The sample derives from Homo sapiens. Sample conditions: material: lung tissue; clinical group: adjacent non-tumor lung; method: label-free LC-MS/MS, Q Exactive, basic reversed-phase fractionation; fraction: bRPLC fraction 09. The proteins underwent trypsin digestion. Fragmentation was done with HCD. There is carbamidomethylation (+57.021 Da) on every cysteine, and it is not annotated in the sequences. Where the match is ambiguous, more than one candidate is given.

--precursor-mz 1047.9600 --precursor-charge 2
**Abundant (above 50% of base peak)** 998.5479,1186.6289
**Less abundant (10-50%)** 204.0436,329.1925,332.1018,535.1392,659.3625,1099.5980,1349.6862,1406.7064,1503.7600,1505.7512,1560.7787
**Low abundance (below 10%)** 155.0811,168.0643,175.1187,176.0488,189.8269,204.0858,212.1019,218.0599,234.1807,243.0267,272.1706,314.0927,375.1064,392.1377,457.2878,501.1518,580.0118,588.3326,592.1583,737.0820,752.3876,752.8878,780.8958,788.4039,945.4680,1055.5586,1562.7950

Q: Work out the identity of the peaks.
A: [(155.0811, "int(GP)"), (175.1187, "y1"), (176.0488, "a1"), (204.0436, "b1"), (212.1019, "int(GPG)"), (218.0599, "int(CG)"), (272.1706, "y2"), (329.1925, "y3"), (332.1018, "int(GNC)"), (375.1064, "b3"), (457.2878, "y4"), (535.1392, "b4"), (588.3326, "y5"), (592.1583, "b5"), (659.3625, "y6"), (752.3876, "y14(2+)"), (752.8878, "y14(2+) iso1"), (780.8958, "y15(2+)"), (788.4039, "y7"), (998.5479, "y9"), (1099.5980, "y10"), (1186.6289, "y11"), (1349.6862, "y12"), (1406.7064, "y13"), (1503.7600, "y14"), (1560.7787, "y15")]

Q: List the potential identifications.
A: (carb)-CGNCGPGYSTPLEAMKGPR
ID confidence: confident
Other contenders: none in contention

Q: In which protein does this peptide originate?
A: Methanethiol oxidase (SELENBP1, Q13228), residues 5 to 23.